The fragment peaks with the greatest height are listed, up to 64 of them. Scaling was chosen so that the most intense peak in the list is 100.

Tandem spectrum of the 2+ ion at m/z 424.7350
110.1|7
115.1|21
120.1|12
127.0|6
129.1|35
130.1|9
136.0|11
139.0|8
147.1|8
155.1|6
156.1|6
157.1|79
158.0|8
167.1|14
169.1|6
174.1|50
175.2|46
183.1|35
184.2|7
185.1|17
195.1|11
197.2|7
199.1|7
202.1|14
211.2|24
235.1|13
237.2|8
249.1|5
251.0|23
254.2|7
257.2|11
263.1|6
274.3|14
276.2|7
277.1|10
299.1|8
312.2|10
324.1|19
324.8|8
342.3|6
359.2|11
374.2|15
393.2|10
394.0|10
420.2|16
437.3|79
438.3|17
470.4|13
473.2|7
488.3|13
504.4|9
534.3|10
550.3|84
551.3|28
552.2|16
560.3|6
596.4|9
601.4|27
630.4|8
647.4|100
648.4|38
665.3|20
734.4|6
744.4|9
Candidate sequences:
- NSPLYVR - 99%
Modifications: none; Chemical formula: C38H61N11O11; Mass error: +0.3 ppm; Matched intensity: 52%; Bond coverage: 6 of 6; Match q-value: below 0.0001; Protein's organism: Mus musculus
Ions assigned:
110.1|7 n/a
115.1|21 n/a
120.1|12 n/a
127.0|6 n/a
129.1|35 n/a
130.1|9 n/a
136.0|11 immonium Y
139.0|8 n/a
147.1|8 n/a
155.1|6 n/a
156.1|6 n/a
157.1|79 y1-H2O+
158.0|8 n/a
167.1|14 n/a
169.1|6 n/a
174.1|50 a2+
175.2|46 y1+
183.1|35 n/a
184.2|7 n/a
185.1|17 b2-NH3+
195.1|11 n/a
197.2|7 n/a
199.1|7 n/a
202.1|14 b2+
211.2|24 n/a
235.1|13 n/a
237.2|8 n/a
249.1|5 n/a
251.0|23 n/a
254.2|7 n/a
257.2|11 y2-NH3+
263.1|6 n/a
274.3|14 y2+
276.2|7 n/a
277.1|10 n/a
299.1|8 b3+
312.2|10 n/a
324.1|19 n/a
324.8|8 n/a
342.3|6 n/a
359.2|11 n/a
374.2|15 n/a
393.2|10 n/a
394.0|10 n/a
420.2|16 n/a
437.3|79 y3+
438.3|17 y3+ isotope
470.4|13 n/a
473.2|7 n/a
488.3|13 n/a
504.4|9 n/a
534.3|10 n/a
550.3|84 y4+
551.3|28 y4+ isotope
552.2|16 n/a
560.3|6 n/a
596.4|9 n/a
601.4|27 n/a
630.4|8 y5-NH3+
647.4|100 y5+
648.4|38 y5+ isotope
665.3|20 n/a
734.4|6 y6+
744.4|9 n/a

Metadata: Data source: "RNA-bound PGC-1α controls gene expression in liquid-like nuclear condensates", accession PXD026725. Sample source (organism): Mus musculus. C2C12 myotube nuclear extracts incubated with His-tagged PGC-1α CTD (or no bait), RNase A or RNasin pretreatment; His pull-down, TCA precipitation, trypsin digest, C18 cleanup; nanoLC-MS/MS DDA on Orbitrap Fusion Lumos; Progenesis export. The peptides result from digestion with trypsin. Fragment masses are of low resolution, good to about 0.5 m/z.